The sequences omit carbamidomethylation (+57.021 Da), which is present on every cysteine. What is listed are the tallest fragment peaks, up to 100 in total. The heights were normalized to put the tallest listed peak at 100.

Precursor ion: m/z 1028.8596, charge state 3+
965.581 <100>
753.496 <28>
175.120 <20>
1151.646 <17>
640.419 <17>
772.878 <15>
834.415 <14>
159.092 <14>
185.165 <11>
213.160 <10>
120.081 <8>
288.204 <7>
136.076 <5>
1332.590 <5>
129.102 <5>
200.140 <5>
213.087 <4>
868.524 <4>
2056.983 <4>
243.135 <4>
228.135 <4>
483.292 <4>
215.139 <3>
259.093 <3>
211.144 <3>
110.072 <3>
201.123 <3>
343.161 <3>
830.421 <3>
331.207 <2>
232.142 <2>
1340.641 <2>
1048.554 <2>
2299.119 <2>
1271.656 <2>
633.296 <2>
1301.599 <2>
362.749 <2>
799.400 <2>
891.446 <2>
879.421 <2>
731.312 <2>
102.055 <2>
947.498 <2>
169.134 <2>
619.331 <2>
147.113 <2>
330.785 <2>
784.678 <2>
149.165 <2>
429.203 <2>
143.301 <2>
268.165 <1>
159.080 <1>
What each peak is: 175.120 [y1] | 232.142 [y2] | 331.207 [y3] | 640.419 [y6] | 753.496 [y7] | 868.524 [y8] | 965.581 [y9] | 483.292 [y9^2+] | 1151.646 [y10] | 213.160 [b2] | 772.878 [b14-H2O^2+] | 185.165 [a2] | 211.144 [int. LP] | 213.087 [int. PD] | 215.139 [int. LT] | 243.135 [int. IE] | 259.093 [int. EE] | 102.055 [immonium E] | 120.081 [immonium F] | 159.092 [immonium W]
Interpretation: VLTGPEFDRIDM[Oxidation]ATIEEWPDLPLVVGR
Conf.: highly likely, 90%
Theoretical neutral mass: 3083.5638 Da; Precursor mass error: -2.2 ppm; Intensity explained: 73%; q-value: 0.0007; Protein match: Calcium motive p-type ATPase, putative (Tb09.244.2570, Q38CW7); Residues: 646-672; Taxon: Trypanosoma brucei; Residues the ladder does not order: V1-L2, T3-E17, P22-V24

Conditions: Biological source: Trypanosoma brucei. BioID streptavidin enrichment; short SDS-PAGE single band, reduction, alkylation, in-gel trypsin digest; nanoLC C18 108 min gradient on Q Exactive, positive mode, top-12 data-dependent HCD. Conditions of this sample: material: cells; time: bloodstream form. The digest was prepared with trypsin. Spectra from Q Exactive. Where isotope peaks gave a fragment's charge, it was converted to its singly charged m/z.